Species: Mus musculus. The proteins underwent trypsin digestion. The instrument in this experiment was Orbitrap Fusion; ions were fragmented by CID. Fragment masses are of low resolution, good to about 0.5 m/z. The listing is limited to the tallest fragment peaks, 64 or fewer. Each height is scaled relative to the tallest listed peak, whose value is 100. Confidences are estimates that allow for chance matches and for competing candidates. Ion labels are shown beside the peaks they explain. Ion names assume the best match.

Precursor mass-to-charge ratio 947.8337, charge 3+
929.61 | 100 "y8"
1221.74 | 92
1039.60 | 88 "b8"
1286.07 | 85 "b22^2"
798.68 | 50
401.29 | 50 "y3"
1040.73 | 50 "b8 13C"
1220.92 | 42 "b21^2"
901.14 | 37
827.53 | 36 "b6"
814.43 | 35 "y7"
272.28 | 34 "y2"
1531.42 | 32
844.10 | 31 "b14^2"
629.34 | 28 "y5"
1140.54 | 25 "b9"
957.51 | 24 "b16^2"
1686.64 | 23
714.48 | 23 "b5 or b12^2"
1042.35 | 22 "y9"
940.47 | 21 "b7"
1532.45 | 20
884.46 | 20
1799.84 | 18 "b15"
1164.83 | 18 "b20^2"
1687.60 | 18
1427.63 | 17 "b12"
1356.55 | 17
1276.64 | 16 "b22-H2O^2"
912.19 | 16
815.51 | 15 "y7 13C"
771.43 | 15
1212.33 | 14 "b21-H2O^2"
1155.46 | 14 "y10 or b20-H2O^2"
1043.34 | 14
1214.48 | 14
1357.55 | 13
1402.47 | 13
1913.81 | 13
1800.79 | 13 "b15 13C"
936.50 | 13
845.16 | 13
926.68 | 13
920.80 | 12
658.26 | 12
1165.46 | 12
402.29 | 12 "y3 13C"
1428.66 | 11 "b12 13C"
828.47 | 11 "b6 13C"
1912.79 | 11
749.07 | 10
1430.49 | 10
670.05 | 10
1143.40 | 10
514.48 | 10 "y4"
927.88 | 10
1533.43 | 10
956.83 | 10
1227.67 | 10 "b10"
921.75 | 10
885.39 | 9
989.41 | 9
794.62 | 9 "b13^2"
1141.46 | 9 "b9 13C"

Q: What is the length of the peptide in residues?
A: Length: 24 residues.

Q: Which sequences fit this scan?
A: (tmt)-AGQDLLLVTSEAC(cam)VLLDGQDLEPR (very strong, 99%)

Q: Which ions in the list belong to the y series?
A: y2, y3, y4, y5, y7, y8 and y9.

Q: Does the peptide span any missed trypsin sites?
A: Zero.

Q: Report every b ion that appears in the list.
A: b6, b7, b8, b9, b10, b12, b13, b14, b15, b16, b20, b21 and b22.